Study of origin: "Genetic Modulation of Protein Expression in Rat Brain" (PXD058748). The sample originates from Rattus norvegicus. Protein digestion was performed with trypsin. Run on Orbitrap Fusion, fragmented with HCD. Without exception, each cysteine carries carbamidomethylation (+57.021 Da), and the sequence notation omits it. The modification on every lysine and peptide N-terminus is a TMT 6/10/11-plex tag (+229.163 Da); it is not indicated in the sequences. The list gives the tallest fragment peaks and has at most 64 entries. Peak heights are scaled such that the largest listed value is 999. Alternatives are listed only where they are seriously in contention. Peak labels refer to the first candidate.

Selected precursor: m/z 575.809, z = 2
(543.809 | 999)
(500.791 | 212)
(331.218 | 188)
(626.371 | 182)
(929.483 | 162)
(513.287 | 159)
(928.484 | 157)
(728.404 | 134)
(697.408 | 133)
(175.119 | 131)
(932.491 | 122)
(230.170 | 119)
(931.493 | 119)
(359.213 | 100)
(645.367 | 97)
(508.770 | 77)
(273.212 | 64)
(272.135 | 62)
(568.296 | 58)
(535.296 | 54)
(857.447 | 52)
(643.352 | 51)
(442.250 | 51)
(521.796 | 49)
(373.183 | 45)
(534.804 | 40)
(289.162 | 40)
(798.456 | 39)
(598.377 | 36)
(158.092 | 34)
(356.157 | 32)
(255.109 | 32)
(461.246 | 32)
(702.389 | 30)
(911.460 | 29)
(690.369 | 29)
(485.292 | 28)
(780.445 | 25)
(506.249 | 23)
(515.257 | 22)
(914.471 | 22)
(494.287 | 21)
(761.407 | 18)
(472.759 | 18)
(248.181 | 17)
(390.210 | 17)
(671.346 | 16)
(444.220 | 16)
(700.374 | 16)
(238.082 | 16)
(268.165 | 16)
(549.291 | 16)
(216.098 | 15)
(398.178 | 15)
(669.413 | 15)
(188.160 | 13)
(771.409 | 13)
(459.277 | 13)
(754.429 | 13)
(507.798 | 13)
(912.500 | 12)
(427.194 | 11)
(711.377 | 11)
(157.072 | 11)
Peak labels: 543.809 prec-CH4SO(2+), 331.218 a1, 626.371 b4-CH4SO, 513.287 b3-CH4SO, 728.404 y7-CH4SO, 697.408 b5-CH4SO, 175.119 y1, 230.170 tag ion, 359.213 b1, 645.367 y6, 272.135 y2-NH3, 442.250 b2-CH4SO, 373.183 y3-NH3, 289.162 y2, 798.456 b6-CH4SO, 158.092 y1-NH3, 461.246 y4, 690.369 b4, 506.249 b2, 761.407 b5, 390.210 y3, 444.220 y4-NH3, 549.291 a3, 912.500 b7-CH4SO
Leading candidate: EM(+15.99)ALATNR (0.99)
PTMs: oxidation on M2
Formula: C44[13C]4H84N13[15N]O16S
Matched intensity: 61%
Cleavages seen: 6 of 7
Species: Rattus norvegicus
Neutral mass: 1149.603 Da